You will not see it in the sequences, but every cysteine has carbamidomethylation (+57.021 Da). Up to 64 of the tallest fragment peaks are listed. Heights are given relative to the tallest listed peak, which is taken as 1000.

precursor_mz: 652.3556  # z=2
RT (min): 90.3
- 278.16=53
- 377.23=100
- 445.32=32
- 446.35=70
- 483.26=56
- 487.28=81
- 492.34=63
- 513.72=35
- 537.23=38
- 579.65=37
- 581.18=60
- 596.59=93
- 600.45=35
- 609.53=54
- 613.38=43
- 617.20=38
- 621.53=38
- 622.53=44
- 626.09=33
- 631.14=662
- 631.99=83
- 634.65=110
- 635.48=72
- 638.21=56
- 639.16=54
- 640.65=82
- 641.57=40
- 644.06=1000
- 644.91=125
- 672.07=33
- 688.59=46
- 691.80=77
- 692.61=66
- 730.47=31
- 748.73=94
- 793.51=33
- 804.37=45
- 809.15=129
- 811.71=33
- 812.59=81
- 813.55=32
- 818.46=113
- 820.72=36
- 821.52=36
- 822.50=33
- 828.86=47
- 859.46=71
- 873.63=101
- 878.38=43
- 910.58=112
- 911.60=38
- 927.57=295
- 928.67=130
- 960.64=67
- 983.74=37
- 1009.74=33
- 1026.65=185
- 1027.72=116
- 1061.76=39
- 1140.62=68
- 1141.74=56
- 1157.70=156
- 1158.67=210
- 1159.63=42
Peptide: (carb)-RLAVLSEDVMK
Estimated probability: 70%
Explained peaks: 278.16 (y2), 377.23 (y3), 492.34 (y4), 596.59 (b5), 804.37 (y7-NH3), 812.59 (b7), 813.55 (b7+i), 821.52 (y7), 910.58 (b8-NH3), 911.60 (b8-NH3+i), 927.57 (b8), 928.67 (b8+i), 1026.65 (b9), 1027.72 (b9+i), 1140.62 (b10-NH3), 1141.74 (b10-NH3+i), 1157.70 (b10)

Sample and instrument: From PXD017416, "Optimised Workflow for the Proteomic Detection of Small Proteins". Organism(s): Bacillus subtilis subsp. subtilis str. 168. Conditions of this sample: strain: 168 trp+; material: cells; extract: Lys-C digest; method: LTQ Orbitrap Elite, CID. Frag. method: CID. The fragment scans are low resolution (about ±0.5 m/z).